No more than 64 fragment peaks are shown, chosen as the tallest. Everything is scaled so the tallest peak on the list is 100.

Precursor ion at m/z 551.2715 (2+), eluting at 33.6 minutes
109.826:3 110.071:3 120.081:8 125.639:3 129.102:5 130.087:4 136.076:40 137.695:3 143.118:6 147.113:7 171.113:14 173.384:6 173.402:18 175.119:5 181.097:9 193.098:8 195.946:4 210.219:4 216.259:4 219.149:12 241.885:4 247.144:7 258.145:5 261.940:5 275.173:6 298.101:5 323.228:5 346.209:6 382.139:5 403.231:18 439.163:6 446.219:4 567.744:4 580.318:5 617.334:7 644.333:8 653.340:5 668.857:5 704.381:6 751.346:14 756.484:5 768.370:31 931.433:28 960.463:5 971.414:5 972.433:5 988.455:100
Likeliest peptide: LGYW(diox)FGAQK
Probability correct: 90%
Mods: dioxidation on W4
Formula: C53H72N12O14
Precursor mass error: -0.6 ppm
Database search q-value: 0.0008
Taxon: Ferrimicrobium acidiphilum
Neutral mass: 1100.528 Da
Order taken from the database: W4-F5
Assigned peaks:
m/z 147.113: y1
m/z 275.173: y2
m/z 346.209: y3
m/z 403.231: y4
m/z 768.370: y6
m/z 931.433: y7
m/z 988.455: y8
m/z 171.113: b2
m/z 129.102: y1-H2O
m/z 130.087: y1-NH3
m/z 258.145: y2-NH3
m/z 751.346: y6-NH3
m/z 143.118: a2
m/z 382.139: internal YW(diox)
m/z 439.163: internal GYW(diox)
m/z 120.081: F immonium
m/z 136.076: Y immonium

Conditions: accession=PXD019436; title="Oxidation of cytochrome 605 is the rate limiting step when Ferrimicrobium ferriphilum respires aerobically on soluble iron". The sample was prepared from Ferrimicrobium acidiphilum DSM 19497. The proteins were cleaved with trypsin. Fragmentation was carried out by HCD, with Orbitrap Fusion as the instrument.